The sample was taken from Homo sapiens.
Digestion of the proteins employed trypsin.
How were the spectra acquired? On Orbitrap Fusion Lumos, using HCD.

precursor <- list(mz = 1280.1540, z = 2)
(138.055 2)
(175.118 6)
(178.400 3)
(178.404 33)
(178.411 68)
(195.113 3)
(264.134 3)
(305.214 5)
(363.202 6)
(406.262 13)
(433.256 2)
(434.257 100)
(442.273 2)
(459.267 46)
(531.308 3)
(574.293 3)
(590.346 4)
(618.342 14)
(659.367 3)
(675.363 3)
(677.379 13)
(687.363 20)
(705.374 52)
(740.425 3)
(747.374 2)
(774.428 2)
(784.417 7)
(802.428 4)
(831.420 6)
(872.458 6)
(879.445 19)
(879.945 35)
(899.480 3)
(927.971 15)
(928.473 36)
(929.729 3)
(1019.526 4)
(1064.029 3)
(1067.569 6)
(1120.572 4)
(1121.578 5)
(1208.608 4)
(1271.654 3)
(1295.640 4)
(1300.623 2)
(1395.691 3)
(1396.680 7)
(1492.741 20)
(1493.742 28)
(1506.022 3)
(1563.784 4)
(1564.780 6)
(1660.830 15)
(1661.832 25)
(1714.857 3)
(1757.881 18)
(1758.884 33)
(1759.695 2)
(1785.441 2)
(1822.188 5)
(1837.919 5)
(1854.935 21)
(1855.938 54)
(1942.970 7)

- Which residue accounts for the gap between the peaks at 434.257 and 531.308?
  The gap amounts to 97.051; the matching residue is proline (P) at residue mass 97.053.

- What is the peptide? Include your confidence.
    [+304.2071]-EPSSPPPAPTSSTFGLQDGNLR [99%]

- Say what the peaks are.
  {"y1": 175.118, "internal PP": 195.113, "whole tag": 305.214, "internal PPPA": 363.202, "a1": 406.262, "b1": 434.257, "y4": 459.267, "b2": 531.308, "y5": 574.293, "a3": 590.346, "b3": 618.342, "a4": 677.379, "b4-H2O": 687.363, "b4": 705.374, "a5": 774.428, "b5-H2O": 784.417, "b5": 802.428, "y8": 872.458, "y17++": 879.445, "y17++ isotope": 879.945, "b6": 899.480, "y18++": 927.971, "y9": 1019.526, "b8": 1067.569, "y10": 1120.572, "y10 isotope": 1121.578, "y13": 1395.691, "y14": 1492.741, "y14 isotope": 1493.742, "y15": 1563.784, "y15 isotope": 1564.780, "y16": 1660.830, "y16 isotope": 1661.832, "y17": 1757.881, "y17 isotope": 1758.884, "y18-NH3": 1837.919, "y18": 1854.935}

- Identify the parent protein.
  MICOS complex subunit MIC25 (CHCHD6, Q9BRQ6), residues 40 to 61.